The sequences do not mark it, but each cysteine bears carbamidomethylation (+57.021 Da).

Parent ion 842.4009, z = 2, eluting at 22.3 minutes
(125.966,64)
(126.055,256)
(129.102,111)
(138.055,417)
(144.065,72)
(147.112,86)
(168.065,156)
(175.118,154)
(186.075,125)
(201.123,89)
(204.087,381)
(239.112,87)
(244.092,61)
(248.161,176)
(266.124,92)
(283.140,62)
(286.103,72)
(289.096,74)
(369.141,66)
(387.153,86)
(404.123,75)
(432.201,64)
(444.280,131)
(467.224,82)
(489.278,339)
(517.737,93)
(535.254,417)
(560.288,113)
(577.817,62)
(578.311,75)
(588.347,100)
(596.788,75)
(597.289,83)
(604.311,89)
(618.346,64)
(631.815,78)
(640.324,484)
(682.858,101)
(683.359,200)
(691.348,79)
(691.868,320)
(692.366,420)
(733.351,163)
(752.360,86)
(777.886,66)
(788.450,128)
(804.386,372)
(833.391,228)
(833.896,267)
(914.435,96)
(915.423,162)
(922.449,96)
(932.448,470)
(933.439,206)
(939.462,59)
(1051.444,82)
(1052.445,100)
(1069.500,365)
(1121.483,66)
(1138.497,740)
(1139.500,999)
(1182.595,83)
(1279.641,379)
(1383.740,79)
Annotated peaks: 640.324: y11(2+), 932.448: y8, 535.254: y9(2+), 1279.641: y11, 804.386: y7, 1069.500: y9, 489.278: y4, 833.896: p-NH3(2+), 833.391: p-H2O(2+), 933.439: b9-H2O, 733.351: y6, 915.423: y8-NH3, 175.118: y1, 914.435: y8-H2O, 266.124: int. HQ, 604.311: y5, 752.360: b7, 387.153: b4-H2O, 1182.595: y10, 597.289: b6-H2O, 467.224: b9-H2O(2+), 631.815: y11-NH3(2+), 286.103: b3-H2O, 777.886: y14(2+), 432.201: b8-NH3(2+)
Top hit: ESSTPLHQAEDSQVR
Confidence in the match: secure
Other possibilities: none
Formula: C68H110N22O28; Mass error: +0.7 ppm; Intensity explained: 43%; Bonds covered: 10 of 14; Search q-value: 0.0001; Protein match: Alpha-2-macroglobulin-like protein 1 (A2ML1, A8K2U0); Taxon: Homo sapiens; Measured neutral mass: 1682.787 Da; Order not fixed by the main ion series: S2-T4, S12-V14

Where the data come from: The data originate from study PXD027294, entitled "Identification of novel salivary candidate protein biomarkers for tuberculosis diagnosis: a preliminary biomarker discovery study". The sample was obtained from Homo sapiens. Experimental condition: material: saliva. For digestion, trypsin was used. Instrument: Q Exactive; fragmentation: HCD.